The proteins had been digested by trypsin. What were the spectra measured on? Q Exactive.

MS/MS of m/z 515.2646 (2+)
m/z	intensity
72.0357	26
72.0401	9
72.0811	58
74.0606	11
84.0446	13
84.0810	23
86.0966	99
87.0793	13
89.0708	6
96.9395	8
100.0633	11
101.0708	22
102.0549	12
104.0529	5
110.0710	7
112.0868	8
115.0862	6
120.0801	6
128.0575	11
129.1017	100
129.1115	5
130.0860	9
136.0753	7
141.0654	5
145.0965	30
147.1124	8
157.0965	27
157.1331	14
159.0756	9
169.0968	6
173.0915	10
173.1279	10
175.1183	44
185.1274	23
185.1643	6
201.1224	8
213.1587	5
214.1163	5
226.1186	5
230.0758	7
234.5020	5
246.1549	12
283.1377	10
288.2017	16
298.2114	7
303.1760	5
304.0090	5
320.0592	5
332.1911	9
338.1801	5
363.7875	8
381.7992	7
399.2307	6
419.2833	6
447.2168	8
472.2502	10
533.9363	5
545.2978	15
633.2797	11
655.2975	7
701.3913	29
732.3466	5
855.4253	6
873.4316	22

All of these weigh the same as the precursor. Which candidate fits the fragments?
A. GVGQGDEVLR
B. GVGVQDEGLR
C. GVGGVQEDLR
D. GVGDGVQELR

Chosen: D (GVGDGVQELR).

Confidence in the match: probable
Explained peaks: 72.0811 = immonium V, 84.0446 = immonium E-H2O, 86.0966 = immonium L/I, 101.0708 = immonium Q, 102.0549 = immonium E, 112.0868 = immonium R-NH3, 129.1017 = a2, 129.1115 = immonium R, 157.0965 = b2, 175.1183 = y1, 214.1163 = b3, 230.0758 = internal-GDG, 288.2017 = y2, 399.2307 = y3-H2O, 545.2978 = y4, 701.3913 = y6, 855.4253 = b9, 873.4316 = y8